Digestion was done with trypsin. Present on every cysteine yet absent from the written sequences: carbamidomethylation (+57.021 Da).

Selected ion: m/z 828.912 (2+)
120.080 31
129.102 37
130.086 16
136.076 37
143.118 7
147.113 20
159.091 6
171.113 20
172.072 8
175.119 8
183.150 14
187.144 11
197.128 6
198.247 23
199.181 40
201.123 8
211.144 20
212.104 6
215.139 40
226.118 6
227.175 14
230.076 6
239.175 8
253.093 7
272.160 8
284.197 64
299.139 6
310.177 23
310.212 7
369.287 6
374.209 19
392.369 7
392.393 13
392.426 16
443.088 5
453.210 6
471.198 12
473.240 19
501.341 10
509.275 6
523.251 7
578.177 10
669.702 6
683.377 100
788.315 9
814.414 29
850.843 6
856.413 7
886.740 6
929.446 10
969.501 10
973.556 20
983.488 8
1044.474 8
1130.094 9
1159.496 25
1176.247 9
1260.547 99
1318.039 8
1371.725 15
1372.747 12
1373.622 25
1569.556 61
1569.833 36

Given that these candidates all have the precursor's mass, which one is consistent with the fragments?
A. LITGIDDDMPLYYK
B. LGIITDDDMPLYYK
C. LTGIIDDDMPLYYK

B; LGIITDDDMPLYYK. b and y ions matched in the spectrum: 9 for A, 12 for B and 10 for C.

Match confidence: very high
Identified fragments:
| m/z | ion |
|---|---|
| 129.102 | y1-H2O |
| 130.086 | y1-NH3 |
| 136.076 | imm. Y |
| 143.118 | a2 |
| 147.113 | y1 |
| 171.113 | b2 |
| 183.150 | PL-CO internal |
| 187.144 | IT-CO internal |
| 197.128 | IT-H2O internal |
| 199.181 | II-CO internal |
| 211.144 | PL internal |
| 215.139 | IT internal |
| 227.175 | II internal |
| 284.197 | b3 |
| 310.177 | y2 |
| 374.209 | PLY internal |
| 473.240 | y3 |
| 683.377 | y5 |
| 814.414 | y6 |
| 929.446 | y7 |
| 1044.474 | y8 |
| 1159.496 | y9 |
| 1260.547 | y10 |
| 1373.622 | y11 |